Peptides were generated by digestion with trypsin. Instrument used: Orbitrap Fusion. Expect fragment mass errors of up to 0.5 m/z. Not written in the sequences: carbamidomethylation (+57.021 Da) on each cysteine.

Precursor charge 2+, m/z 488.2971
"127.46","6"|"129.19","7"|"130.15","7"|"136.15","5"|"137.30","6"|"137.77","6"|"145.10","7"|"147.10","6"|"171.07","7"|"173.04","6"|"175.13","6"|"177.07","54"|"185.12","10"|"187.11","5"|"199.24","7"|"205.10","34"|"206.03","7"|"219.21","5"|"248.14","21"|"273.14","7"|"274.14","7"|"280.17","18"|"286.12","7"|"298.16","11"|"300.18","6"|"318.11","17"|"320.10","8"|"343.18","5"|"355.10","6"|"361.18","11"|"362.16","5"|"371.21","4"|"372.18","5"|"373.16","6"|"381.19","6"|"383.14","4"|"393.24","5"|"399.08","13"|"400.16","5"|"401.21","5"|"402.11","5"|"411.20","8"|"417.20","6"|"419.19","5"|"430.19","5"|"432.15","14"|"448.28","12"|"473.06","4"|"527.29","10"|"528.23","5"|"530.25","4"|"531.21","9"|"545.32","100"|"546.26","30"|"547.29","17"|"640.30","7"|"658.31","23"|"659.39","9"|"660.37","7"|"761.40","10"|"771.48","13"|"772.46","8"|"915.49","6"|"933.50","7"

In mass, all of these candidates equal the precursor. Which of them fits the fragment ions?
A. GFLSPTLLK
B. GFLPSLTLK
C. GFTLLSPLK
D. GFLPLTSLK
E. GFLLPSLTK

Answer: E
How many b and y ions does each candidate match? 7 for A, 6 for B, 4 for C, 7 for D and 11 for E.

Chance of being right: 0.99
Peak labels:
- 130.15: y1-NH3
- 147.10: y1
- 177.07: a2
- 187.11: b2-H2O
- 205.10: b2
- 248.14: y2
- 273.14: y5++
- 300.18: b3-H2O
- 318.11: b3
- 343.18: y3-H2O
- 361.18: y3
- 430.19: y4-H2O
- 448.28: y4
- 527.29: y5-H2O
- 545.32: y5
- 546.26: y5 13C
- 640.30: y6-H2O
- 658.31: y6
- 659.39: y6 13C
- 771.48: y7
- 772.46: y7 13C